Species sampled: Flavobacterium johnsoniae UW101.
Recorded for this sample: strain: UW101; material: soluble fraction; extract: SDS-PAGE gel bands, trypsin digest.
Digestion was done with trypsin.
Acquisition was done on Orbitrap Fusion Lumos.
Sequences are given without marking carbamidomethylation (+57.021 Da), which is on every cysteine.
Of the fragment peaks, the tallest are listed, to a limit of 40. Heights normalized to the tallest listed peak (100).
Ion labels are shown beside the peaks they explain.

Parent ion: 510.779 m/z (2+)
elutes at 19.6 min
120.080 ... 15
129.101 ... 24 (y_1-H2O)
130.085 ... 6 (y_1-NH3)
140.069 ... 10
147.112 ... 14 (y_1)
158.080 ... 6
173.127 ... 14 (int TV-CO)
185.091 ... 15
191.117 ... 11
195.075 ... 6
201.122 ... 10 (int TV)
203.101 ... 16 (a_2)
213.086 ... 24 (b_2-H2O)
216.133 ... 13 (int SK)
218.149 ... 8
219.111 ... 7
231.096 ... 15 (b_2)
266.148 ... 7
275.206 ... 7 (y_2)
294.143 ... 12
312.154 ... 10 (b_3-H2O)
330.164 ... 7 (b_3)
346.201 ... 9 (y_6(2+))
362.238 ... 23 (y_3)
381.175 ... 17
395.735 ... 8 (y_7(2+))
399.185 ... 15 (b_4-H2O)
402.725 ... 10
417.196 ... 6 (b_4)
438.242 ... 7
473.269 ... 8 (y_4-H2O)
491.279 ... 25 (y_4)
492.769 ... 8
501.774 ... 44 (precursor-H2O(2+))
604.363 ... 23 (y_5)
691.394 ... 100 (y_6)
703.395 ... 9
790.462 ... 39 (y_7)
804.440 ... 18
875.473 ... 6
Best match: ETVSLESKK (very strong, 99%)
Modified residues: none
Formula: C43H77N11O17
Intensity explained: 73%
Bonds covered: 7 of 8
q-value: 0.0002
Protein match: Beta-galactosidase (Fjoh_4102, A5FCG4)
Position in protein: 798-806
Species: Flavobacterium johnsoniae
Order not shown by the fragments: E1-T2